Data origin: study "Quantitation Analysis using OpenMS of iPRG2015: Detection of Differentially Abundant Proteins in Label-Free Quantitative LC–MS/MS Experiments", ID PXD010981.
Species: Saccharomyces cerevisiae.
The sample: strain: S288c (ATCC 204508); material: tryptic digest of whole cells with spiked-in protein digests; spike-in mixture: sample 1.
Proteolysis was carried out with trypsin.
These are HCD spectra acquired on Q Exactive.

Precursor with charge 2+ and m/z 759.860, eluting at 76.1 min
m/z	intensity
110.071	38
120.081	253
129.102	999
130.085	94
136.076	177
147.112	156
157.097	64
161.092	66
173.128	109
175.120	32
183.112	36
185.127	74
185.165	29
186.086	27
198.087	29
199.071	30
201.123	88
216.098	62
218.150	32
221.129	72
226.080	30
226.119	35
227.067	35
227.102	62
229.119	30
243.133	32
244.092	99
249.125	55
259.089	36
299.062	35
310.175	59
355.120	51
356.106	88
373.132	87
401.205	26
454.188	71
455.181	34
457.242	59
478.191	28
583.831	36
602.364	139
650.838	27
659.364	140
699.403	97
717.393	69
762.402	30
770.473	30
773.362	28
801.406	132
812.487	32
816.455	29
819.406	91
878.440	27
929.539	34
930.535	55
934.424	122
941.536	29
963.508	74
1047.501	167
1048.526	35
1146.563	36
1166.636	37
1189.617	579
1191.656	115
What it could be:
1. QDEVIDSQFFYK, probability 99%
Formula: C70H99N15O23
Calculated mass: 1517.7038 Da
Explained intensity: 50%
Backbone bonds with an ion: 8 of 11
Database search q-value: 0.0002
Observed mass: 1517.705 Da
Marked peaks:
- y1, 147.112
- y2, 310.175
- y3, 457.242
- y6, 819.406
- y7, 934.424
- y8, 1047.501
- y9, 1146.563
- b2, 244.092
- b3, 373.132
- y1-H2O, 129.102
- y1-NH3, 130.085
- y6-H2O++, 401.205
- b2-H2O, 226.080
- b2-NH3, 227.067
- b3-H2O, 355.120
- b3-NH3, 356.106
- b4-H2O, 454.188
- b4-NH3, 455.181
- a2, 216.098
- internal DSQF, 478.191
- imm. F, 120.081
- imm. Y, 136.076